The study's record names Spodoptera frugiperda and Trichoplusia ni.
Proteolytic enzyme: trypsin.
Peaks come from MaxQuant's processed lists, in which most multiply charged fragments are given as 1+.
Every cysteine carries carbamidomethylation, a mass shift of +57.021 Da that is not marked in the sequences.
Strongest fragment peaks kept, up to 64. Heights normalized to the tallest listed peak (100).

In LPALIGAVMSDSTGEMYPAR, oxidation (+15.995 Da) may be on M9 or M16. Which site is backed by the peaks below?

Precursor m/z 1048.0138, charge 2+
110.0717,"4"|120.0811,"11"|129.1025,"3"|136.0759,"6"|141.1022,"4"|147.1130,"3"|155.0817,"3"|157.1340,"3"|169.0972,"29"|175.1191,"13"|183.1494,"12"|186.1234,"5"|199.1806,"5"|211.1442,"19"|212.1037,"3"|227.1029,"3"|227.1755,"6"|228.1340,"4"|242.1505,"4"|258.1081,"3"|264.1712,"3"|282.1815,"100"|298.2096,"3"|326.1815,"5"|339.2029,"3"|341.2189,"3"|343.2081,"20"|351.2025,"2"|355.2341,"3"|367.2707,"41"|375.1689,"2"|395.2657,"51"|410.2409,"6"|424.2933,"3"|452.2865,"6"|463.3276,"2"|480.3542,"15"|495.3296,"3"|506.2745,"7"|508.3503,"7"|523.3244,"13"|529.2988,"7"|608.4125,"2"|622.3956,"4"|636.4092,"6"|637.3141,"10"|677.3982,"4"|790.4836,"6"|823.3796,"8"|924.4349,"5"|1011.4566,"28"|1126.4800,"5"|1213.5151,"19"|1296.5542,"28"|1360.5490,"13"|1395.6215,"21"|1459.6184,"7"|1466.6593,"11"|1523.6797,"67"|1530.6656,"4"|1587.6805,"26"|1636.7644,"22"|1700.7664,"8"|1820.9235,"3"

The modification sits at M9, so the peptide is LPALIGAVM[+15.9949]SDSTGEMYPAR. A modification at M9 accounts for y5 at 637.3141, y9 at 1011.4566 and y11 at 1213.5151, whereas one at M16 does not.

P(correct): 99%
Peak annotations: 136.0759 -> imm(Y); 141.1022 -> int PA-CO; 169.0972 -> int PA; 175.1191 -> y1; 183.1494 -> a2; 199.1806 -> int LI-CO; 211.1442 -> b2; 227.1755 -> int LI; 228.1340 -> int GAV; 242.1505 -> int IGA; 264.1712 -> b3-H2O; 282.1815 -> b3; 298.2096 -> int ALI; 326.1815 -> y3-NH3; 341.2189 -> int IGAV; 343.2081 -> y3; 355.2341 -> int ALIG; 367.2707 -> a4; 375.1689 -> int GAVM[+15.9949]; 395.2657 -> b4; 452.2865 -> int PALIG; 480.3542 -> a5; 506.2745 -> y4; 508.3503 -> b5; 523.3244 -> int PALIGA; 608.4125 -> a7; 636.4092 -> b7; 637.3141 -> y5; 823.3796 -> y7; 1011.4566 -> y9; 1126.4800 -> y10; 1213.5151 -> y11; 1296.5542 -> y12-CH4SO; 1360.5490 -> y12; 1395.6215 -> y13-CH4SO; 1459.6184 -> y13; 1466.6593 -> y14-CH4SO; 1523.6797 -> y15-CH4SO; 1530.6656 -> y14; 1587.6805 -> y15; 1636.7644 -> y16-CH4SO; 1700.7664 -> y16